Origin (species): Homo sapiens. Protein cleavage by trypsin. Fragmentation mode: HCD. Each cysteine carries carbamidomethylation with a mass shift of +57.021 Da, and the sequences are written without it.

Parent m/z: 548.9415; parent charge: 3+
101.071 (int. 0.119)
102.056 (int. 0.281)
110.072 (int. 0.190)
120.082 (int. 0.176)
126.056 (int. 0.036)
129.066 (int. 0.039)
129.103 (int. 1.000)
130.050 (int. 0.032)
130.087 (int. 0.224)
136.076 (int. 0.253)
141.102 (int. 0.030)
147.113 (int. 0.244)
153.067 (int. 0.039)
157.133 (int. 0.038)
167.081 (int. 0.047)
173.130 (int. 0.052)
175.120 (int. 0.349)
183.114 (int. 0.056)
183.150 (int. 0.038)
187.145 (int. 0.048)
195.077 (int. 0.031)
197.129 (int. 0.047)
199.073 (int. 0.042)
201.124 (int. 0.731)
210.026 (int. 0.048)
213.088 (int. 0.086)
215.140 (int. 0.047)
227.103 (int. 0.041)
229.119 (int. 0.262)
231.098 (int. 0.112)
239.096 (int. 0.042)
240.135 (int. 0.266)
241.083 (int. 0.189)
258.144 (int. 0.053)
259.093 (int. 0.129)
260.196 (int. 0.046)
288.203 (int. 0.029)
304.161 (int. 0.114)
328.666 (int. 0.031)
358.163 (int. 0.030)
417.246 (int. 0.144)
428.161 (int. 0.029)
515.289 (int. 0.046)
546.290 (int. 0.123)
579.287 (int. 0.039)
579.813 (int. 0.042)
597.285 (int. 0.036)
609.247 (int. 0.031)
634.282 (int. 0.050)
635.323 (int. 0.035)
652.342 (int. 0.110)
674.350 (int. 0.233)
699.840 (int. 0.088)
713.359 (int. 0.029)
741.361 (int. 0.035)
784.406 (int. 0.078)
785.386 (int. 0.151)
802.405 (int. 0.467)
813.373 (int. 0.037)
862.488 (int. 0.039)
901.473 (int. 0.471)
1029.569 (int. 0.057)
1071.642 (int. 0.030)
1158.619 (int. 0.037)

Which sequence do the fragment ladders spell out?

The neutral mass of the precursor (m/z 548.9415, 3+) is 1643.803 Da.

y ladder, read from the C-terminal end, beginning with water plus a proton (19.018):
y1 175.120: +156.102 = R
y2 304.161: +129.041 = E
y3 417.246: +113.085 = L/I
y4 546.290: +129.044 = E
y5 674.350: +128.060 = Q
y6 802.405: +128.055 = Q
y7 901.473: +99.068 = V
y8 1029.569: +128.096 = K
y9 1158.619: +129.050 = E
MH+ - last y ion: 486.19 = a gap (residues unknown)

Reading the b ions from the N-terminus, with a proton (1.007) as the start:
b2 229.119: +228.112 = tentatively D + L/I, or E + V, or M + P, order unknown
b3 358.163: +129.044 = E

From b 358.163, y 1158.619 and the neutral mass: 129.04 = E

These singly charged ions give only part of the sequence: [gap 228.112]EEEKVQQELER. I and L are not distinguished.

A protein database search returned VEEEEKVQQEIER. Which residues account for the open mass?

VE accounts for the 228.112 gap (calc. 228.111).
Total: 1643.800 Da calculated, 1643.803 Da from the precursor.

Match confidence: 99%
Annotation: y1 175.12; y2 304.16; y3 417.25; y4 546.29; y5 674.35; y6 802.41; y7 901.47; y8 1029.57; y8++ 515.29; y9 1158.62; y9++ 579.81; b2 229.12; b3 358.16; y6-H2O 784.41; y6-NH3 785.39; y10-H2O++ 635.32; y11-H2O++ 699.84; a2 201.12; internal EE-CO 231.10; internal EK-H2O 240.14; internal EE-H2O 241.08; internal EK 258.14; internal EE 259.09; immonium Q 101.07; immonium E 102.06